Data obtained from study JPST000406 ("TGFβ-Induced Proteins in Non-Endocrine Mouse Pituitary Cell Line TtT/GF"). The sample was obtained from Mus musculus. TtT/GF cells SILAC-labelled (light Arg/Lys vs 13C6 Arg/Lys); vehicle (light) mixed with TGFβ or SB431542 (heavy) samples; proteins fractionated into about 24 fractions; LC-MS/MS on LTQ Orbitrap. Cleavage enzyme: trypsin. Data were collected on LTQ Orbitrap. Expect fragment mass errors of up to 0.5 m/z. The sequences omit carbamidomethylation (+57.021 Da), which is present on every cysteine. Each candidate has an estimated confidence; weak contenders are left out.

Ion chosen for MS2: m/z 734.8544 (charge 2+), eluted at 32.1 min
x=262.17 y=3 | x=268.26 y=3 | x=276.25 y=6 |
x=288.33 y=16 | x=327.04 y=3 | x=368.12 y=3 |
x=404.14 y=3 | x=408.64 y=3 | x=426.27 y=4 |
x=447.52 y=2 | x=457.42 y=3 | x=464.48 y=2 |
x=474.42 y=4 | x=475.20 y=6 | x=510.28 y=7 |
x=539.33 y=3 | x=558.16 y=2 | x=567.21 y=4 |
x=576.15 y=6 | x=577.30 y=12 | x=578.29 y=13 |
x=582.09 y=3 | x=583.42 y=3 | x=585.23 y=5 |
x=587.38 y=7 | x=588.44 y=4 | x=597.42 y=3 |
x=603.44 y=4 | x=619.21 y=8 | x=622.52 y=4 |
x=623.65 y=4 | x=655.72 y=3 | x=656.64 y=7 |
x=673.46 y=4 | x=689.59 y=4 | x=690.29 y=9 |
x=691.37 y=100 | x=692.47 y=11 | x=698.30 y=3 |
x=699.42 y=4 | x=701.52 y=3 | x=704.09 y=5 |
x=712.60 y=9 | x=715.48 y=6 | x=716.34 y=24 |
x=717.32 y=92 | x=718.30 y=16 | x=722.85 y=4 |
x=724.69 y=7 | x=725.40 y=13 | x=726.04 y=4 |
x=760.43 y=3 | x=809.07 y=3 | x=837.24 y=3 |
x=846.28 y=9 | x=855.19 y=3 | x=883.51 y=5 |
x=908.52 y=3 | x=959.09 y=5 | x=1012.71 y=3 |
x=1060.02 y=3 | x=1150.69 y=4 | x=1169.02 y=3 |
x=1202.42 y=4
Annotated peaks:
ion	m/z
y4	510.28
y7 +EML	883.51
b4	457.42
b6 +EE	715.48
b7 +M	846.28
Shortlist:
  IDEVEEMLTNNR(+6) (toss-up, 50%)
Precursor neutral mass: 1467.694 Da